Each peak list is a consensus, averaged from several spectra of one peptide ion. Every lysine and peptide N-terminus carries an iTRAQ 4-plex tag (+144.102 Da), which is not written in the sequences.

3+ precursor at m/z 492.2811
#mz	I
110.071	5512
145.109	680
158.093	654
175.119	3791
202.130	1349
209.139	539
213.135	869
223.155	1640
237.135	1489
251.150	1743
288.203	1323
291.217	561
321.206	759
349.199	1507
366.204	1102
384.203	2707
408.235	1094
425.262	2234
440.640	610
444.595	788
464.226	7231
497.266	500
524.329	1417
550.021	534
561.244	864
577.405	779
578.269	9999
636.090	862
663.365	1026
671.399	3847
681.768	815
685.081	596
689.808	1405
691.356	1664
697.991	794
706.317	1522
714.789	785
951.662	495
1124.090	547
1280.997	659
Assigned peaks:
ion	m/z
y1	175.119
y2	288.203
y3	425.262
y3^2	213.135
y4	524.329
y5	671.399
b1	202.130
b2	349.199
b3	464.226
b4	578.269
b5	691.356
y1-17	158.093
y3-17	408.235
b4-17	561.244
a2	321.206
a5	663.365
VH-28 internal	209.139
HI-28 internal	223.155
VH internal	237.135
HI internal	251.150
FVH internal	384.203
imm H	110.071
whole tag	145.109
Sequence: GFDNIIFVHIR
Conf.: 99%
Mods: only the fixed ones; Elemental formula: C67[13C]3H107N18[15N]O16; Calculated mass: 1473.8214 Da; Source protein: Probable plastid-lipid-associated protein 12, chloroplastic (PAP12, Q8LAP6); Location: 397-407; Protein's organism: Arabidopsis thaliana; Order not shown by the fragments: none

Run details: The sample comes from Arabidopsis thaliana. For these spectra the fragmentation method was HCD.